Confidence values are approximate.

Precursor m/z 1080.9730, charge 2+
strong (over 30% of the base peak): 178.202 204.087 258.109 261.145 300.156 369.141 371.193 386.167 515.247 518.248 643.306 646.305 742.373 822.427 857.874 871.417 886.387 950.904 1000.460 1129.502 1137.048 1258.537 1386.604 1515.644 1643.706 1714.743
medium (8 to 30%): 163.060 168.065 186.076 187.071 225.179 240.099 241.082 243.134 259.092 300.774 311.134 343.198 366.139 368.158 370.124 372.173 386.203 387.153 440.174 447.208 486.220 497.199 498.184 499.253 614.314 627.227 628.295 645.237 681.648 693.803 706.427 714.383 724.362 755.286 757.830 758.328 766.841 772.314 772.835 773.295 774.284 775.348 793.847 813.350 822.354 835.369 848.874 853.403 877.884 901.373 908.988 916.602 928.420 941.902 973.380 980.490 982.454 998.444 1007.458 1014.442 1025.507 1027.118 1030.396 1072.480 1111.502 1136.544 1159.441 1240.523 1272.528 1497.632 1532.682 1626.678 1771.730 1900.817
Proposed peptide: GAKEEQVEEEEQEQAGEIE, confident
Formula: C87H137N23O41; Calculated mass: 2159.9342 Da; Precursor mass error: -1.3 ppm; Share of listed intensity explained: 63%; Cleavages seen: 15 of 18; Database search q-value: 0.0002; Protein match: Calnexin (LOC112279926, A0A2K1KUN5); Protein positions: 517-535; Protein's organism: Physcomitrium patens; Residues the ladder does not order: G1-E4
Peak labels: 261.145 is y2 | 447.208 is y4 | 518.248 is y5 | 646.305 is y6 | 775.348 is y7 | 386.203 is b4 | 515.247 is b5 | 643.306 is b6 | 742.373 is b7 | 871.417 is b8 | 1000.460 is b9 | 1129.502 is b10 | 1258.537 is b11 | 1386.604 is b12 | 693.803 is b12++ | 1515.644 is b13 | 758.328 is b13++ | 1643.706 is b14 | 822.354 is b14++ | 1714.743 is b15 | 857.874 is b15++ | 886.387 is b16++ | 1900.817 is b17 | 950.904 is b17++ | 1007.458 is b18++ | 243.134 is y2-H2O | 372.173 is y3-H2O | 628.295 is y6-H2O | 1014.442 is y9-H2O | 1272.528 is y11-H2O | 724.362 is b7-H2O | 853.403 is b8-H2O | 982.454 is b9-H2O | 1111.502 is b10-H2O | 1240.523 is b11-H2O | 1497.632 is b13-H2O | 1626.678 is b14-NH3 | 813.350 is b14-H2O++ | 848.874 is b15-H2O++ | 941.902 is b17-H2O++ | 998.444 is b18-H2O++ | 714.383 is a7 | 187.071 is int GE | 240.099 is int EQ-H2O | 241.082 is int EE-H2O | 258.109 is int EQ | 259.092 is int EE | 300.156 is int GEI | 368.158 is int QEQ-H2O | 369.141 is int EEQ-H2O | 371.193 is int AGEI | 386.167 is int QEQ | 387.153 is int EEQ | 486.220 is int EEQV

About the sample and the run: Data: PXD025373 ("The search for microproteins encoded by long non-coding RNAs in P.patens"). The material is from Physcomitrium patens. Experimental condition: material: gametophore; extract: endogenous peptides. Data were acquired on peptides that had not been treated with a protease. MS instrument: Q Exactive HF | fragmentation: HCD.